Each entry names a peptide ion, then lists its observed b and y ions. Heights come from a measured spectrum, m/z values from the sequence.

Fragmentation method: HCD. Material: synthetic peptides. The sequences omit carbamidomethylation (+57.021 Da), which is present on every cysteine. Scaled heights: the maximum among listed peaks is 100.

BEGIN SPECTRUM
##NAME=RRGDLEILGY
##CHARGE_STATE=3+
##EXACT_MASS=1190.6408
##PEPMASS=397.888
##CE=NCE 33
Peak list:
mz:364.196 ab:100 b6 2+
mz:182.081 ab:30 y1
mz:420.738 ab:24 b7 2+
mz:243.133 ab:22 b4 2+
mz:239.103 ab:14 y2
mz:727.385 ab:10 b6
mz:505.791 ab:7 b9 2+
mz:477.280 ab:7 b8 2+
mz:299.675 ab:4 b5 2+
mz:840.469 ab:4 b7
mz:598.342 ab:2 b5
mz:485.258 ab:1 b4
mz:313.210 ab:1 b2
mz:157.108 ab:1 b2 2+
mz:185.619 ab:1 b3 2+
END SPECTRUM

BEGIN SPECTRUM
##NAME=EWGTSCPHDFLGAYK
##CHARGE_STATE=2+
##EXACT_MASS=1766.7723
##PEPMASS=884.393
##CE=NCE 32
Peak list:
mz:1047.526 ab:100 y9
mz:310.176 ab:43 y2
mz:438.235 ab:38 y4
mz:147.113 ab:31 y1
mz:1294.589 ab:30 y11
mz:1452.658 ab:30 y13
mz:698.387 ab:26 y6
mz:726.832 ab:25 y13 2+
mz:813.414 ab:25 y7
mz:950.473 ab:21 y8
mz:1207.556 ab:18 y10
mz:524.267 ab:14 y9 2+
mz:551.319 ab:13 y5
mz:647.798 ab:12 y11 2+
mz:819.872 ab:12 y14 2+
mz:475.740 ab:11 y8 2+
mz:381.213 ab:10 y3
mz:1458.611 ab:10 b13
mz:316.129 ab:10 b2
mz:1395.636 ab:7 y12
mz:373.151 ab:7 b3
mz:1070.400 ab:7 b9
mz:604.282 ab:6 y10 2+
mz:1217.468 ab:5 b10
mz:1330.552 ab:3 b11
mz:1621.674 ab:3 b14
mz:721.261 ab:3 b6
mz:474.198 ab:3 b4
mz:955.373 ab:2 b8
END SPECTRUM

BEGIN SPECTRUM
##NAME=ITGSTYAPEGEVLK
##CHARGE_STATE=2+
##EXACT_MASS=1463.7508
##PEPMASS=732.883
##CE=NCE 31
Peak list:
mz:771.425 ab:100 y7
mz:842.462 ab:57 y8
mz:215.139 ab:47 b2
mz:1005.525 ab:33 y9
mz:1250.626 ab:33 y12
mz:147.113 ab:25 y1
mz:1106.573 ab:15 y10
mz:545.329 ab:13 y5
mz:676.341 ab:8 y13 2+
mz:260.197 ab:8 y2
mz:1351.674 ab:8 y13
mz:1193.605 ab:7 y11
mz:359.265 ab:6 y3
mz:386.216 ab:5 y7 2+
mz:359.193 ab:5 b4
mz:674.372 ab:4 y6
mz:272.160 ab:4 b3
END SPECTRUM

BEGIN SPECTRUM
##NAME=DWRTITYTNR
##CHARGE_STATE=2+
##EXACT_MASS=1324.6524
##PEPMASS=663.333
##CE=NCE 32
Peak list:
mz:605.820 ab:100 y9 2+
mz:868.452 ab:7 y7
mz:654.321 ab:7 y5
mz:175.119 ab:5 y1
mz:767.405 ab:3 y6
mz:512.780 ab:2 y8 2+
mz:458.215 ab:2 b3
mz:1151.548 ab:2 b9
mz:553.273 ab:2 y4
mz:302.114 ab:1 b2
mz:936.457 ab:1 b7
mz:1037.505 ab:1 b8
mz:773.394 ab:1 b6
mz:390.210 ab:1 y3
mz:672.346 ab:1 b5
mz:289.162 ab:1 y2
mz:559.262 ab:1 b4
END SPECTRUM

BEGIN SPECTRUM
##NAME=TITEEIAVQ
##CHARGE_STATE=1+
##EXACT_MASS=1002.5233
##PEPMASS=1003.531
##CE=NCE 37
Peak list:
mz:215.139 ab:100 b2
mz:445.229 ab:44 b4
mz:574.272 ab:41 b5
mz:316.187 ab:37 b3
mz:147.076 ab:34 y1
mz:246.145 ab:19 y2
mz:687.356 ab:4 b6
mz:317.182 ab:2 y3
mz:758.393 ab:2 b7
mz:430.266 ab:1 y4
END SPECTRUM

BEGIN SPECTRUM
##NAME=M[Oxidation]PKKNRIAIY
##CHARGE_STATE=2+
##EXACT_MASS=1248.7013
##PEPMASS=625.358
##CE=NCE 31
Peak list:
mz:503.314 ab:100 y8 2+
mz:534.821 ab:91 b9 2+
mz:877.525 ab:83 y7
mz:478.279 ab:67 b8 2+
mz:749.430 ab:48 y6
mz:551.840 ab:46 y9 2+
mz:1005.620 ab:36 y8
mz:182.081 ab:25 y1
mz:295.165 ab:18 y2
mz:1102.673 ab:18 y9
mz:245.095 ab:12 b2
mz:373.190 ab:11 b3
mz:439.266 ab:10 y7 2+
mz:442.760 ab:9 b7 2+
mz:386.218 ab:9 b6 2+
mz:955.551 ab:9 b8
mz:635.388 ab:8 y5
mz:1068.635 ab:3 b9
mz:501.285 ab:2 b4
mz:771.429 ab:2 b6
mz:479.286 ab:2 y4
mz:884.513 ab:2 b7
mz:366.202 ab:2 y3
mz:615.328 ab:1 b5
END SPECTRUM

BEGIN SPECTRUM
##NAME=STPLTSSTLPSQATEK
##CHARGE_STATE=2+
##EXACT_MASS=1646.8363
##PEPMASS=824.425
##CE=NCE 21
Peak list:
mz:730.386 ab:100 y14 2+
mz:760.384 ab:34 y7
mz:1148.579 ab:10 y11
mz:873.468 ab:8 y8
mz:1249.627 ab:8 y12
mz:974.515 ab:7 y9
mz:1061.547 ab:7 y10
mz:888.467 ab:5 b9
mz:399.224 ab:4 b4
mz:500.271 ab:4 b5
mz:775.383 ab:2 b8
mz:587.304 ab:2 b6
mz:377.203 ab:2 y3
mz:448.240 ab:2 y4
mz:1459.764 ab:2 y14
mz:674.336 ab:1 b7
mz:189.087 ab:1 b2
mz:286.140 ab:1 b3
mz:780.909 ab:1 y15 2+
mz:1362.711 ab:1 y13
mz:663.331 ab:1 y6
mz:276.155 ab:1 y2
mz:1271.648 ab:1 b13
mz:147.113 ab:1 y1
mz:625.317 ab:1 y12 2+
mz:576.299 ab:1 y5
mz:1200.611 ab:1 b12
mz:1501.738 ab:1 b15
mz:985.520 ab:1 b10
mz:1372.695 ab:1 b14
mz:681.859 ab:1 y13 2+
mz:1072.552 ab:1 b11
END SPECTRUM

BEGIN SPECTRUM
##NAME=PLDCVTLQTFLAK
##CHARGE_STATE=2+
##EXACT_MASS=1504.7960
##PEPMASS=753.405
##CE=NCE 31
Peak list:
mz:921.540 ab:100 y8
mz:1295.666 ab:88 y11
mz:211.144 ab:72 b2
mz:326.171 ab:61 b3
mz:147.113 ab:41 y1
mz:486.202 ab:40 b4
mz:1020.609 ab:40 y9
mz:820.493 ab:37 y7
mz:218.150 ab:37 y2
mz:1180.639 ab:25 y10
mz:707.409 ab:22 y6
mz:927.460 ab:20 b8
mz:478.302 ab:19 y4
mz:1408.750 ab:18 y12
mz:331.234 ab:17 y3
mz:585.270 ab:17 b5
END SPECTRUM

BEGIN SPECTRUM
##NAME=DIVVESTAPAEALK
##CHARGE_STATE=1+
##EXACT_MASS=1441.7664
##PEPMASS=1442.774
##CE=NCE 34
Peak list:
mz:628.366 ab:100 y6
mz:328.187 ab:36 b3
mz:699.404 ab:22 y7
mz:556.298 ab:21 b5
mz:427.255 ab:21 b4
mz:229.118 ab:14 b2
mz:887.483 ab:13 y9
mz:800.451 ab:9 y8
mz:460.277 ab:8 y4
mz:331.234 ab:7 y3
mz:1016.526 ab:6 y10
mz:643.330 ab:5 b6
mz:1115.594 ab:4 y11
mz:815.415 ab:3 b8
mz:147.113 ab:2 y1
mz:531.314 ab:2 y5
mz:260.197 ab:2 y2
mz:1214.663 ab:2 y12
mz:744.377 ab:2 b7
mz:1327.747 ab:1 y13
mz:1112.547 ab:1 b11
mz:1183.584 ab:1 b12
END SPECTRUM

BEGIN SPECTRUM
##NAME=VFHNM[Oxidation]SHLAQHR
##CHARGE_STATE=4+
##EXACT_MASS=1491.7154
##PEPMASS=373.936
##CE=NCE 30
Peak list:
mz:511.274 ab:100 y4
mz:624.358 ab:49 y5
mz:175.119 ab:35 y1
mz:416.200 ab:33 y10 3+
mz:440.236 ab:32 y3
mz:555.267 ab:20 y9 2+
mz:312.178 ab:18 y2
mz:381.212 ab:16 y6 2+
mz:465.223 ab:12 y11 3+
mz:424.728 ab:9 y7 2+
mz:848.449 ab:8 y7
mz:312.682 ab:7 y5 2+
mz:761.417 ab:6 y6
mz:623.797 ab:5 y10 2+
mz:256.140 ab:5 y4 2+
mz:156.593 ab:5 y2 2+
mz:498.246 ab:4 y8 2+
mz:498.246 ab:4 b4
mz:435.190 ab:4 b7 2+
mz:384.203 ab:2 b3
mz:247.144 ab:2 b2
mz:283.488 ab:1 y7 3+
END SPECTRUM

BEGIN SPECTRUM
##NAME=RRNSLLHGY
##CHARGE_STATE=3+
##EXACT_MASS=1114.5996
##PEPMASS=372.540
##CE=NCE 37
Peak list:
mz:370.730 ab:100 b6 2+
mz:314.188 ab:76 b5 2+
mz:182.081 ab:73 y1
mz:257.646 ab:63 b4 2+
mz:627.369 ab:31 b5
mz:239.103 ab:20 y2
mz:376.162 ab:12 y3
mz:740.453 ab:11 b6
mz:214.130 ab:7 b3 2+
mz:157.108 ab:6 b2 2+
mz:514.284 ab:5 b4
mz:439.259 ab:5 b7 2+
mz:313.210 ab:5 b2
mz:427.252 ab:3 b3
mz:467.770 ab:2 b8 2+
mz:489.246 ab:1 y4
END SPECTRUM

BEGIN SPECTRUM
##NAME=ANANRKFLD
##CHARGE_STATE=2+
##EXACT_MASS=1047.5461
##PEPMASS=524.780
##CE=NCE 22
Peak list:
mz:458.262 ab:100 b8 2+
mz:401.720 ab:22 b7 2+
mz:655.363 ab:16 b6
mz:489.262 ab:14 y8 2+
mz:432.240 ab:13 y7 2+
mz:247.129 ab:13 y2
mz:802.432 ab:12 b7
mz:863.473 ab:11 y7
mz:186.087 ab:10 b2
mz:394.197 ab:6 y3
mz:792.436 ab:4 y6
mz:257.124 ab:4 b3
mz:527.268 ab:3 b5
mz:134.045 ab:2 y1
mz:328.185 ab:2 b6 2+
END SPECTRUM